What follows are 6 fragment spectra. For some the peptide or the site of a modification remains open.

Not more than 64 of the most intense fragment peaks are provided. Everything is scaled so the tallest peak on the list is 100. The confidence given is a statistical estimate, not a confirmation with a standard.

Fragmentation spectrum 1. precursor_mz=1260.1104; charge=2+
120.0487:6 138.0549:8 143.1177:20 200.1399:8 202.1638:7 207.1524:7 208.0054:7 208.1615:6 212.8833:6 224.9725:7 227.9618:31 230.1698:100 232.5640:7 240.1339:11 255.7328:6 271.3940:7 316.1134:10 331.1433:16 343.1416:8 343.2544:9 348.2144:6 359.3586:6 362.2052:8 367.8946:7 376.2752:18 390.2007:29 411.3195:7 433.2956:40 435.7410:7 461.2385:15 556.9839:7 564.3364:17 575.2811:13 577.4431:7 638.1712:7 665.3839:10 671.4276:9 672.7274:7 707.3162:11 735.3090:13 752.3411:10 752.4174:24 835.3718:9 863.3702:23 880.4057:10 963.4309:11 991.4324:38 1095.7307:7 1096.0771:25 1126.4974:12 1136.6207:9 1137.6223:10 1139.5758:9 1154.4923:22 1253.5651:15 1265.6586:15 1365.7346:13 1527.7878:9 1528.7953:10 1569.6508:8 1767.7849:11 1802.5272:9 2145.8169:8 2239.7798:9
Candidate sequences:
1. [+229.1629]-C[+57.0215]ANC[+57.0215]QQYVEGEVVSTMGK[+229.1629] isolated at M+1 | firm
Annotated peaks:
120.0487 6 ?
138.0549 8 ?
143.1177 20 ?
200.1399 8 ?
202.1638 7 ?
207.1524 7 ?
208.0054 7 ?
208.1615 6 ?
212.8833 6 ?
224.9725 7 ?
227.9618 31 ?
230.1698 100 cleaved tag
232.5640 7 ?
240.1339 11 ?
255.7328 6 ?
271.3940 7 ?
316.1134 10 internal EGE
331.1433 16 ?
343.1416 8 ?
343.2544 9 ?
348.2144 6 ?
359.3586 6 ?
362.2052 8 a1
367.8946 7 ?
376.2752 18 y1
390.2007 29 b1
411.3195 7 ?
433.2956 40 y2
435.7410 7 ?
461.2385 15 b2
556.9839 7 ?
564.3364 17 y3
575.2811 13 b3
577.4431 7 ?
638.1712 7 ?
665.3839 10 y4
671.4276 9 ?
672.7274 7 ?
707.3162 11 a4
735.3090 13 b4
752.3411 10 ?
752.4174 24 y5
835.3718 9 a5
863.3702 23 b5
880.4057 10 ?
963.4309 11 a6
991.4324 38 b6
1095.7307 7 ?
1096.0771 25 ?
1126.4974 12 a7
1136.6207 9 y9
1137.6223 10 y9 isotope
1139.5758 9 ?
1154.4923 22 b7
1253.5651 15 b8
1265.6586 15 y10
1365.7346 13 ?
1527.7878 9 y12
1528.7953 10 y12 isotope
1569.6508 8 ?
1767.7849 11 ?
1802.5272 9 ?
2145.8169 8 ?
2239.7798 9 ?

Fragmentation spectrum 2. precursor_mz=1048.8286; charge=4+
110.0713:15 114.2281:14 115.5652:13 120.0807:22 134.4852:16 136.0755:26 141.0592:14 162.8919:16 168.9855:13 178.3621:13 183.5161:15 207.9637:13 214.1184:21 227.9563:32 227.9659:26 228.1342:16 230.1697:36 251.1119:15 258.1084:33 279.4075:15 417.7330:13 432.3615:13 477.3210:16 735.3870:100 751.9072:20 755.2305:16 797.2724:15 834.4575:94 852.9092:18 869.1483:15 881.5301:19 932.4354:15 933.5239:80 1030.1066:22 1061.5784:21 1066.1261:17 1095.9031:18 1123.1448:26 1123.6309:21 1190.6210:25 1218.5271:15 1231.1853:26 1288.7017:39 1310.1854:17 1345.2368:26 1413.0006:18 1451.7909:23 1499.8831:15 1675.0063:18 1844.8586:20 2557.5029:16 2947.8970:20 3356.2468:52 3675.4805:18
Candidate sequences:
1. [+229.1629]-EVYNVVQEVNVLDSQDAAN[+0.9840]LALLSRPELGVTFTK[+229.1629] isolated at M+1 | tentative
2. [+229.1629]-EVYNVVQEVNVLDSQDAANLALLSRPELGVTFTK[+229.1629] isolated at M+2 | speculative
3. [+229.1629]-EVYNVVQEVNVLDSQ[+0.9840]DAANLALLSRPELGVTFTK[+229.1629] isolated at M+1 | speculative
Deamidation and a 13C precursor both add about 1 Da.
Annotated peaks (top candidate):
110.0713 15 ?
114.2281 14 ?
115.5652 13 ?
120.0807 22 imm. F
134.4852 16 ?
136.0755 26 imm. Y
141.0592 14 ?
162.8919 16 ?
168.9855 13 ?
178.3621 13 ?
183.5161 15 ?
207.9637 13 ?
214.1184 21 internal NV
227.9563 32 ?
227.9659 26 ?
228.1342 16 internal VQ
230.1697 36 cleaved tag
251.1119 15 ?
258.1084 33 internal QE
279.4075 15 ?
417.7330 13 ?
432.3615 13 ?
477.3210 16 y2
735.3870 100 b4
751.9072 20 ?
755.2305 16 ?
797.2724 15 ?
834.4575 94 b5
852.9092 18 ?
869.1483 15 ?
881.5301 19 y6
932.4354 15 ?
933.5239 80 b6
1030.1066 22 ?
1061.5784 21 b7
1066.1261 17 y18++
1095.9031 18 ?
1123.1448 26 ?
1123.6309 21 y19++
1190.6210 25 b8
1218.5271 15 ?
1231.1853 26 y21++
1288.7017 39 y22++
1310.1854 17 ?
1345.2368 26 y23++
1413.0006 18 ?
1451.7909 23 y25++
1499.8831 15 ?
1675.0063 18 ?
1844.8586 20 ?
2557.5029 16 ?
2947.8970 20 ?
3356.2468 52 ?
3675.4805 18 ?

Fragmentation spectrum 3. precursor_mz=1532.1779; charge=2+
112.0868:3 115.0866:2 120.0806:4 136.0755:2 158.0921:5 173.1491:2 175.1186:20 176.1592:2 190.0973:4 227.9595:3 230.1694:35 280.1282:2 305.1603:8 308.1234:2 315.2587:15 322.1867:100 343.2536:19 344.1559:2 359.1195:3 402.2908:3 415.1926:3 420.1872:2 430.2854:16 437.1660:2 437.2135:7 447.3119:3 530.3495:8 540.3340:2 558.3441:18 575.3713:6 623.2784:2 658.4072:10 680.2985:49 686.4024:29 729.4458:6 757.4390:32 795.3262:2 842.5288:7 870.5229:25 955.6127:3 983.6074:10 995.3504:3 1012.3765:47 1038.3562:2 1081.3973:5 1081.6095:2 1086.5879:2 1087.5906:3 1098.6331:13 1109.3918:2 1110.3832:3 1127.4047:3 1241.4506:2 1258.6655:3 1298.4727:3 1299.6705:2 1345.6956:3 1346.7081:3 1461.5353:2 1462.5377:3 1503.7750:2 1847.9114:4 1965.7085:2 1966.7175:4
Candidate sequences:
1. [+229.1629]-LSQQALIDC[+57.0215]SWAYGNN[+0.9840]GC[+57.0215]DGGEDFR | firm
Annotated peaks:
112.0868 3 imm. R-NH3
115.0866 2 ?
120.0806 4 imm. F
136.0755 2 imm. Y
158.0921 5 y1-NH3
173.1491 2 ?
175.1186 20 y1
176.1592 2 ?
190.0973 4 ?
227.9595 3 ?
230.1694 35 cleaved tag
280.1282 2 ?
305.1603 8 y2-NH3
308.1234 2 ?
315.2587 15 a1
322.1867 100 y2
343.2536 19 b1
344.1559 2 internal SQQ
359.1195 3 internal DGGE
402.2908 3 a2
415.1926 3 internal SQQA
420.1872 2 y3-NH3
430.2854 16 b2
437.1660 2 ?
437.2135 7 y3
447.3119 3 ?
530.3495 8 a3
540.3340 2 b3-H2O
558.3441 18 b3
575.3713 6 ?
623.2784 2 y5
658.4072 10 a4
680.2985 49 y6
686.4024 29 b4
729.4458 6 a5
757.4390 32 b5
795.3262 2 y7
842.5288 7 a6
870.5229 25 b6
955.6127 3 a7
983.6074 10 b7
995.3504 3 y9-NH3
1012.3765 47 y9
1038.3562 2 ?
1081.3973 5 ?
1081.6095 2 b8-NH3
1086.5879 2 ?
1087.5906 3 ?
1098.6331 13 b8
1109.3918 2 y10-H2O
1110.3832 3 y10-NH3
1127.4047 3 y10
1241.4506 2 y11
1258.6655 3 b9
1298.4727 3 y12
1299.6705 2 ?
1345.6956 3 b10
1346.7081 3 b10 isotope
1461.5353 2 y13
1462.5377 3 y13 isotope
1503.7750 2 ?
1847.9114 4 ?
1965.7085 2 y17
1966.7175 4 y17 isotope

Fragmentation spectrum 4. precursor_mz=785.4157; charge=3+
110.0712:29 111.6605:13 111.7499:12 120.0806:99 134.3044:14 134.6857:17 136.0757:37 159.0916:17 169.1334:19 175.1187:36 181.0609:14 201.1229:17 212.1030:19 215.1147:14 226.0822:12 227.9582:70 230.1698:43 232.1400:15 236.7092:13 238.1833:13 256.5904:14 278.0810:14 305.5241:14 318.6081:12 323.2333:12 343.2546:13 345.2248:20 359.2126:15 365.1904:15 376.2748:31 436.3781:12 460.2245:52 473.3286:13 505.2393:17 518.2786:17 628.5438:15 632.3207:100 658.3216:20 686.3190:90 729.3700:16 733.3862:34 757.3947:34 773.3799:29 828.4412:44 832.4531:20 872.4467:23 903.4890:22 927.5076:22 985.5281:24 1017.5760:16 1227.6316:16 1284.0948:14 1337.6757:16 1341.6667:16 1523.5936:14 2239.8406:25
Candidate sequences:
1. [+229.1629]-SSNNPVVFFDIAVGTTEIGR isolated at M+2 | good
Annotated peaks:
110.0712 29 ?
111.6605 13 ?
111.7499 12 ?
120.0806 99 imm. F
134.3044 14 ?
134.6857 17 ?
136.0757 37 ?
159.0916 17 ?
169.1334 19 ?
175.1187 36 y1
181.0609 14 ?
201.1229 17 ?
212.1030 19 ?
215.1147 14 y2-NH3
226.0822 12 ?
227.9582 70 ?
230.1698 43 cleaved tag
232.1400 15 y2
236.7092 13 ?
238.1833 13 ?
256.5904 14 ?
278.0810 14 ?
305.5241 14 ?
318.6081 12 ?
323.2333 12 ?
343.2546 13 ?
345.2248 20 y3
359.2126 15 ?
365.1904 15 ?
376.2748 31 ?
436.3781 12 ?
460.2245 52 ?
473.3286 13 ?
505.2393 17 ?
518.2786 17 b3
628.5438 15 ?
632.3207 100 b4
658.3216 20 ?
686.3190 90 ?
729.3700 16 b5
733.3862 34 y7
757.3947 34 ?
773.3799 29 ?
828.4412 44 b6
832.4531 20 y8
872.4467 23 ?
903.4890 22 y9
927.5076 22 b7
985.5281 24 ?
1017.5760 16 ?
1227.6316 16 ?
1284.0948 14 ?
1337.6757 16 ?
1341.6667 16 ?
1523.5936 14 ?
2239.8406 25 ?

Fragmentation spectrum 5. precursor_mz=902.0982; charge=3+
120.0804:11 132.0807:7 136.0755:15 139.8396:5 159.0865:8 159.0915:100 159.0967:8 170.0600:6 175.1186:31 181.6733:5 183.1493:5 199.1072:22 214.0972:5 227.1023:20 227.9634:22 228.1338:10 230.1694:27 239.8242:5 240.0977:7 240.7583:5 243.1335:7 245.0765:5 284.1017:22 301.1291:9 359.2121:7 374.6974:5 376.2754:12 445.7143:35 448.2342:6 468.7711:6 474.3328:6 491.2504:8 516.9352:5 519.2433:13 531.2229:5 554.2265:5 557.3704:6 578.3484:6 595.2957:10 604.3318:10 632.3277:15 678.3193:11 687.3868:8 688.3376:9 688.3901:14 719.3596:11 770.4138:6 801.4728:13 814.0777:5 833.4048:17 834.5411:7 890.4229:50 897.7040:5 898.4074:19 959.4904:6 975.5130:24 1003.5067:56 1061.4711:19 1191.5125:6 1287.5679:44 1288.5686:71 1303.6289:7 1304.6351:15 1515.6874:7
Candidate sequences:
1. [+229.1629]-EC[+57.0215]LSNGLWNIPEYGYTEC[+57.0215]LR isolated at M+1 | firm
Annotated peaks:
120.0804 11 ?
132.0807 7 ?
136.0755 15 imm. Y
139.8396 5 ?
159.0865 8 ?
159.0915 100 imm. W
159.0967 8 ?
170.0600 6 ?
175.1186 31 y1
181.6733 5 ?
183.1493 5 ?
199.1072 22 internal PE-CO
214.0972 5 ?
227.1023 20 internal PE
227.9634 22 ?
228.1338 10 internal NI
230.1694 27 cleaved tag
239.8242 5 ?
240.0977 7 ?
240.7583 5 ?
243.1335 7 ?
245.0765 5 ?
284.1017 22 ?
301.1291 9 internal WN
359.2121 7 b1
374.6974 5 ?
376.2754 12 ?
445.7143 35 ?
448.2342 6 y3
468.7711 6 ?
474.3328 6 ?
491.2504 8 a2
516.9352 5 ?
519.2433 13 b2
531.2229 5 ?
554.2265 5 ?
557.3704 6 ?
578.3484 6 ?
595.2957 10 ?
604.3318 10 a3
632.3277 15 b3
678.3193 11 y5
687.3868 8 ?
688.3376 9 ?
688.3901 14 ?
719.3596 11 b4
770.4138 6 ?
801.4728 13 ?
814.0777 5 ?
833.4048 17 b5
834.5411 7 ?
890.4229 50 b6
897.7040 5 ?
898.4074 19 y7
959.4904 6 ?
975.5130 24 a7
1003.5067 56 b7
1061.4711 19 y8
1191.5125 6 ?
1287.5679 44 y10
1288.5686 71 y10 isotope
1303.6289 7 b9
1304.6351 15 b9 isotope
1515.6874 7 ?

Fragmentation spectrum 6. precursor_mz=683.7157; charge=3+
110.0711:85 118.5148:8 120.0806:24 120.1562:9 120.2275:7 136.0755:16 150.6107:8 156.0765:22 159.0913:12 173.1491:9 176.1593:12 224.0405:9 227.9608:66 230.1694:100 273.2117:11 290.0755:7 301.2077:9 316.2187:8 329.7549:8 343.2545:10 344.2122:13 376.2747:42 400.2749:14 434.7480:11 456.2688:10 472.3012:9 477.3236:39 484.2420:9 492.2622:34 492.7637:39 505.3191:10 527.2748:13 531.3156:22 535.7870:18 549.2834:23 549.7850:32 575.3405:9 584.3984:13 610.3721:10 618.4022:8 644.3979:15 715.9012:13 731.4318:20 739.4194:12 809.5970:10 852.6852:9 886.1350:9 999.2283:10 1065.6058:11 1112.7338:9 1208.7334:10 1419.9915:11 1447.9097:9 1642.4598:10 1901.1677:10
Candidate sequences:
1. [+229.1629]-AVMLSHDNLVFDTK[+229.1629] isolated at M+1 | firm
Annotated peaks:
110.0711 85 imm. H
118.5148 8 ?
120.0806 24 imm. F
120.1562 9 ?
120.2275 7 ?
136.0755 16 ?
150.6107 8 ?
156.0765 22 ?
159.0913 12 ?
173.1491 9 ?
176.1593 12 ?
224.0405 9 ?
227.9608 66 ?
230.1694 100 cleaved tag
273.2117 11 a1
290.0755 7 ?
301.2077 9 b1
316.2187 8 ?
329.7549 8 ?
343.2545 10 ?
344.2122 13 ?
376.2747 42 y1
400.2749 14 b2
434.7480 11 b6++
456.2688 10 ?
472.3012 9 ?
477.3236 39 y2
484.2420 9 ?
492.2622 34 b7++
492.7637 39 b7++ isotope
505.3191 10 ?
527.2748 13 ?
531.3156 22 b3
535.7870 18 ?
549.2834 23 b8++
549.7850 32 b8++ isotope
575.3405 9 ?
584.3984 13 ?
610.3721 10 ?
618.4022 8 ?
644.3979 15 b4
715.9012 13 ?
731.4318 20 b5
739.4194 12 y4
809.5970 10 ?
852.6852 9 ?
886.1350 9 ?
999.2283 10 ?
1065.6058 11 y7
1112.7338 9 ?
1208.7334 10 ?
1419.9915 11 ?
1447.9097 9 ?
1642.4598 10 ?
1901.1677 10 ?

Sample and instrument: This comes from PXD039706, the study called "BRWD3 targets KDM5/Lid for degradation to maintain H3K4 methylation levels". The sample was obtained from Drosophila melanogaster. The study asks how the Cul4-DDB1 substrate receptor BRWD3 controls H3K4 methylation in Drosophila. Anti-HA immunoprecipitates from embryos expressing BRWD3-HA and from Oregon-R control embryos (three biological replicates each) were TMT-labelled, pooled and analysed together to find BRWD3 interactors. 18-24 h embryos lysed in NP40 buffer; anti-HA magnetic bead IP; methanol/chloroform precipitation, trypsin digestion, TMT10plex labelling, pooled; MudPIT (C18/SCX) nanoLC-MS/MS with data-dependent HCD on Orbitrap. Sample conditions: material: embryos; time: 18-24 h after egg laying; extract: anti-HA immunoprecipitation; mixed conditions: BRWD3-HA IP and Oregon-R control IP, 3 replicates each. The peptides come from proteins digested with trypsin. Fragment spectra were generated by HCD and measured on Orbitrap Fusion.